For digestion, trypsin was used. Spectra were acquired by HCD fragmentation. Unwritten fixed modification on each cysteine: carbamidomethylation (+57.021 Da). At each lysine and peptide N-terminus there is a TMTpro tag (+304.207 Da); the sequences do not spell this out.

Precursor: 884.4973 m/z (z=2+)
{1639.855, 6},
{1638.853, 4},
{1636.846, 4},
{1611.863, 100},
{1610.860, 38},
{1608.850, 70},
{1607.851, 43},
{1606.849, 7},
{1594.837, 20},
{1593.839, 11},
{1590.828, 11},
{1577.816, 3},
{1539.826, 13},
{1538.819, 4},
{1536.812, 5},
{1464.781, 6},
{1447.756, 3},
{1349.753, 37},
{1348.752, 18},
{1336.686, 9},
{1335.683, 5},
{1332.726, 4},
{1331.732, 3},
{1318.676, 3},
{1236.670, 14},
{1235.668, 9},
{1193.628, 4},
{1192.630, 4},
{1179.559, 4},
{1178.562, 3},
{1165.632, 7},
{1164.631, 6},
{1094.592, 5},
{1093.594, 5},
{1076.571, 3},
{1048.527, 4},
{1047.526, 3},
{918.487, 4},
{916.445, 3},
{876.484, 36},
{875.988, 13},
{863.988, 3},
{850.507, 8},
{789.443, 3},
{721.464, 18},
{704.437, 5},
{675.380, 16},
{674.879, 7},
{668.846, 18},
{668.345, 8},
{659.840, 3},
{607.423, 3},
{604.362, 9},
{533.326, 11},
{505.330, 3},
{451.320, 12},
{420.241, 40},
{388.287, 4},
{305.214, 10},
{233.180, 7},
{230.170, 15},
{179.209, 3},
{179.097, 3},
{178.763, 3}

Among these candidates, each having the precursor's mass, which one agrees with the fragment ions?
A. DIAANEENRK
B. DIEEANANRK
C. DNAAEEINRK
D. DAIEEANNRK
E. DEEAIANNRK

A fits best. How many b and y ions does each candidate match? 15 for A, 9 for B, 7 for C, 9 for D and 7 for E.

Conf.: 99%
Matched peaks: {"y1 +K": 451.320, "y2 +R": 607.423, "y3 +N": 721.464, "y4 +E": 850.507, "y6 +NE": 1093.594, "y7 +A": 1164.631, "y8 +A": 1235.668, "y9 +I": 1348.752, "y9++": 674.879, "b1 +D": 420.241, "b2 +I": 533.326, "b3 +A": 604.362, "b5 +AN": 789.443, "b6 +E": 918.487, "b7 +E": 1047.526, "y3-NH3": 704.437, "y6-NH3": 1076.571, "y9-NH3": 1331.732, "a2": 505.330, "prec-NH3++": 875.988, "intact tag": 305.214, "b7 M+1": 1048.527, "y6 M+1": 1094.592, "y7 M+1": 1165.632, "y9-NH3 M+1": 1332.726}